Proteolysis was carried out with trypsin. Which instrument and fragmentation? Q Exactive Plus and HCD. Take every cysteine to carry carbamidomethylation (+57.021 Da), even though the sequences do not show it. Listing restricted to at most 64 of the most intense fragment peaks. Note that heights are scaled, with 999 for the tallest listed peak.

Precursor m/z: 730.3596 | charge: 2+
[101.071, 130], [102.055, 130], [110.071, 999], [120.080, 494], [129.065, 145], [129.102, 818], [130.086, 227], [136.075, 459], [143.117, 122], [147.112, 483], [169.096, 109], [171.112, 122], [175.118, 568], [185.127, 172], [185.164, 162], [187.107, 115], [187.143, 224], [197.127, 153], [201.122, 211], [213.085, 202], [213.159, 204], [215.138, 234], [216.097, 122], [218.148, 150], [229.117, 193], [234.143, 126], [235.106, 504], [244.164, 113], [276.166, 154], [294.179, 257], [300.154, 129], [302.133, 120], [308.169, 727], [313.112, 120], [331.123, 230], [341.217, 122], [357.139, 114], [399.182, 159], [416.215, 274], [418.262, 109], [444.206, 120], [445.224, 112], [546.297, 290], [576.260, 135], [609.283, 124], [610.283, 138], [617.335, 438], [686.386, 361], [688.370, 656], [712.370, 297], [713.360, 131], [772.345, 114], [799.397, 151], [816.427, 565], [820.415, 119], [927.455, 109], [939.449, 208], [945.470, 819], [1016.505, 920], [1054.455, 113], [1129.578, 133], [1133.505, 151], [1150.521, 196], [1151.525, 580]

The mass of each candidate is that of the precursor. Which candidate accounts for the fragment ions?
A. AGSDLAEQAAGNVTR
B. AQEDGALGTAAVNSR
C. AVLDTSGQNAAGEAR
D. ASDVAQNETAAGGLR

A, namely AGSDLAEQAAGNVTR.

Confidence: very strong, 99%
Fragment ions:
ion	m/z
a(2)	101.071
immonium E	102.055
b(2)	129.065
y(1)	175.118
b(3)	216.097
y(2)	276.166
DLA internal	300.154
b(4)-H2O	313.112
b(4)	331.123
a(5)	416.215
b(5)	444.206
y(5)	546.297
y(6)	617.335
y(7)	688.370
b(8)	772.345
y(8)-NH3	799.397
y(8)	816.427
y(9)-H2O	927.455
y(9)	945.470
y(10)	1016.505